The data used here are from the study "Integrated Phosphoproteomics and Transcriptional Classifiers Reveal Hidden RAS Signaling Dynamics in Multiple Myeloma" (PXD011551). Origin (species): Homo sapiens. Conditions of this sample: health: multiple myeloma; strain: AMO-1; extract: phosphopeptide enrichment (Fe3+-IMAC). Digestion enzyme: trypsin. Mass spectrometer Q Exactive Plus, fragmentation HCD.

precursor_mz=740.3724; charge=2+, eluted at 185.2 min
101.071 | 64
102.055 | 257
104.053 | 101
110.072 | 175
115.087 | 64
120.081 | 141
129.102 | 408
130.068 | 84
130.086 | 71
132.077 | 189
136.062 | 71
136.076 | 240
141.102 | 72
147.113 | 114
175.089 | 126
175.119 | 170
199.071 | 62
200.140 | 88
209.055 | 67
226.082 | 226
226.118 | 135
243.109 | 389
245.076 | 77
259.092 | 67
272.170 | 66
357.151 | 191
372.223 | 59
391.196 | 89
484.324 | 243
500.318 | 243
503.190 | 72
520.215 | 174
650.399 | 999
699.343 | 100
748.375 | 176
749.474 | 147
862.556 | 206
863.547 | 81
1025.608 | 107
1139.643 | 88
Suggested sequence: NQNYLVPS[Phospho]PVLR
Estimated probability: 99%
Modifications: phosphorylation on S8
Formula: C63H103N18O21P
Theoretical neutral mass: 1478.7283 Da
Precursor error: +1.3 ppm
Explained intensity: 51%
Bond coverage: 6 of 11
Organism: Homo sapiens
Measured neutral mass: 1478.730 Da
Residues the ladder does not order: N1-Q2, L5-V6, P7-S8, P9-L11
Fragment annotation: 101.071 = imm Q; 136.076 = imm Y; 175.119 = y(1)+; 226.082 = b(2)-NH3+; 243.109 = b(2)+; 357.151 = b(3)+; 391.196 = internal NYL; 484.324 = y(4)+; 503.190 = b(4)-NH3+; 520.215 = b(4)+; 650.399 = y(6)-H3PO4+; 748.375 = y(6)+; 862.556 = y(8)-H3PO4+; 1025.608 = y(9)-H3PO4+